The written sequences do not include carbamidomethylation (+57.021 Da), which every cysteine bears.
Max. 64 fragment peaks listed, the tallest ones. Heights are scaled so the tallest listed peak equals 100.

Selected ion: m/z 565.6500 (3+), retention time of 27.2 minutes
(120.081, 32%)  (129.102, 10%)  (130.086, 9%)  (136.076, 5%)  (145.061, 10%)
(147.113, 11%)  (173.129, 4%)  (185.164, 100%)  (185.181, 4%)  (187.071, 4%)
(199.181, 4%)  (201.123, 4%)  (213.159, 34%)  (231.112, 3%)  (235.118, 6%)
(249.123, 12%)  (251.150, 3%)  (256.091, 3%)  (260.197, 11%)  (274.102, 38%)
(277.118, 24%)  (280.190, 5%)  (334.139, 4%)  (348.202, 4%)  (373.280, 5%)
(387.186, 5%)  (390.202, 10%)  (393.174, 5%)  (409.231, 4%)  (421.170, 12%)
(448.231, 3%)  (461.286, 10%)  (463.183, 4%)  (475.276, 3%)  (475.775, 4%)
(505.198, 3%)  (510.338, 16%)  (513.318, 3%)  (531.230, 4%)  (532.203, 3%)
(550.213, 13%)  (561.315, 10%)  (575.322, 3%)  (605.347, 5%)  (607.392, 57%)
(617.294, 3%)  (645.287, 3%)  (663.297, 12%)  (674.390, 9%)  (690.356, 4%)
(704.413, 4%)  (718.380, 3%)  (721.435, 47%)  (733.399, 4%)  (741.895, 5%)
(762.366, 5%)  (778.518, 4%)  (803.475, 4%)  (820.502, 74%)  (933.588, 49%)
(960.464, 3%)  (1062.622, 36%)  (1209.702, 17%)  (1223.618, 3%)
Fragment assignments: 147.113 = y1; 260.197 = y2; 373.280 = y3; 510.338 = y4; 607.392 = y5; 721.435 = y6; 820.502 = y7; 933.588 = y8; 1062.622 = y9; 1209.702 = y10; 605.347 = y10 2+; 741.895 = y13 2+; 213.159 = b2; 762.366 = b7; 718.380 = b13 2+; 129.102 = y1-H2O; 130.086 = y1-NH3; 704.413 = y6-NH3; 803.475 = y7-NH3; 185.164 = a2; 145.061 = SG internal; 173.129 = LS-CO internal; 187.071 = GE internal; 201.123 = LS internal; 235.118 = PH internal; 249.123 = EF-CO internal; 251.150 = HL internal; 256.091 = SGE-H2O internal; 274.102 = SGE internal; 277.118 = EF internal; 334.139 = GEF internal; 348.202 = PHL internal; 387.186 = LSGE internal; 390.202 = FQ(deam)I internal; 421.170 = SGEF internal; 448.231 = VNPH internal; 461.286 = PHLL internal; 463.183 = GEFQ(deam) internal; 120.081 = imm F
Suggested sequence: VLSGEFQ(deam)IVNPHLLK, probability 0.90
Formula: C79H127N19O22
Theoretical neutral mass: 1693.9403 Da
Precursor mass error: -7.2 ppm
Matched intensity: 85%
Cleavages seen: 11 of 14
Protein match: Ribonucleoside-diphosphate reductase large subunit (RRM1, P23921)
Position in protein: 629-643
Neutral mass: 1693.928 Da
Order not fixed by the main ion series: V1-L2, S3-E5

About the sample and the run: The origin of the sample is Homo sapiens. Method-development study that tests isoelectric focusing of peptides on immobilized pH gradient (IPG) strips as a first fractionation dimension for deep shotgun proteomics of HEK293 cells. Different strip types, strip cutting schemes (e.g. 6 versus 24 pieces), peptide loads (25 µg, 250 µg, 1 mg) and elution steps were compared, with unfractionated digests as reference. The sample: run type: fraction series; strain: HEK293; material: cells; fraction: 15. Digestion protease: trypsin. Spectra were acquired by HCD fragmentation.